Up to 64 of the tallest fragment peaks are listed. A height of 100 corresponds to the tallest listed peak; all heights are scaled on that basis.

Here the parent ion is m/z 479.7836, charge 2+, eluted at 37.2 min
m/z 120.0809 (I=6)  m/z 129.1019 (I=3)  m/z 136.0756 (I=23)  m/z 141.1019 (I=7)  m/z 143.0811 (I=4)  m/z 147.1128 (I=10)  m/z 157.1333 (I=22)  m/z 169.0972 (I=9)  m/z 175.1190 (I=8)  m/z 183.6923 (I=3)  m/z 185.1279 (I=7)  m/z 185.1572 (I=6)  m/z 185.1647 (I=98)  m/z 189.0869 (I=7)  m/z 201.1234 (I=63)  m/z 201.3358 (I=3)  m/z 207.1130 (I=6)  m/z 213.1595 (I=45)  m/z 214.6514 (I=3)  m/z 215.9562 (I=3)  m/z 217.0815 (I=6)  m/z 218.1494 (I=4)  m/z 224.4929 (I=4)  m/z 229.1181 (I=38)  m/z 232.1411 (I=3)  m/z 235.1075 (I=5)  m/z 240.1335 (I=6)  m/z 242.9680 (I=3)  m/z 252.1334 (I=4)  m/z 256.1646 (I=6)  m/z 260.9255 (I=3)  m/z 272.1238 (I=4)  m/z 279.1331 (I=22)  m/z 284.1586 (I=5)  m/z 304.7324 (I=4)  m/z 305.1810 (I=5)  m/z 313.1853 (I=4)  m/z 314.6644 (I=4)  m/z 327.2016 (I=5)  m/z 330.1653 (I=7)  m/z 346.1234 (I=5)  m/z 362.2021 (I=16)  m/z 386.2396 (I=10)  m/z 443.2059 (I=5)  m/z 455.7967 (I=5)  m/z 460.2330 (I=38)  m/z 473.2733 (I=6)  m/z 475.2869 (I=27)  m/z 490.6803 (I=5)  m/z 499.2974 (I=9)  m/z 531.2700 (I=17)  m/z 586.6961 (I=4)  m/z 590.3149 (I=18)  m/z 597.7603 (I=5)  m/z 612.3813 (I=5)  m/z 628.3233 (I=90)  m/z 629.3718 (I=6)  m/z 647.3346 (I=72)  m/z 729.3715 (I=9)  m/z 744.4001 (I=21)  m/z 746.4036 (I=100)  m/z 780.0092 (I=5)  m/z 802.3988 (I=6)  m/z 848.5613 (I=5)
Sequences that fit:
  VLVGDIGGTK, secure
Mods: none
Calculated mass: 957.5495 Da
Protein: Glucokinase (glk, A0A2K8UA39)
Position in protein: 3-12
Organism: Candidatus Thiodictyon
Observed mass: 957.553 Da
Peak assignments: 746.40: y8+ | 185.16: a2+ | 647.33: y7+ | 201.12: int. DI-CO | 213.16: b2+ | 229.12: int. DI | 475.29: y5+ | 590.31: y6+ | 362.20: y4+ | 147.11: y1+ | 729.37: y8-NH3+ | 305.18: y3+ | 272.12: int. VGD | 129.10: y1-H2O+

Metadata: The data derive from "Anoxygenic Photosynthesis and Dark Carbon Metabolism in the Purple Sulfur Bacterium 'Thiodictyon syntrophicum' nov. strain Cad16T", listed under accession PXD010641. Organism of origin: Candidatus Thiodictyon syntrophicum str. Cad16. Recorded for this sample: strain: Cad16T; genome: GCA_002813775.1; material: cells from in situ dialysis bag culture; medium: autotrophic Pfennig's medium II; setting: Lake Cadagno chemocline, in situ. Proteins were proteolysed with trypsin. The instrument was Q Exactive, and the fragmentation method was HCD.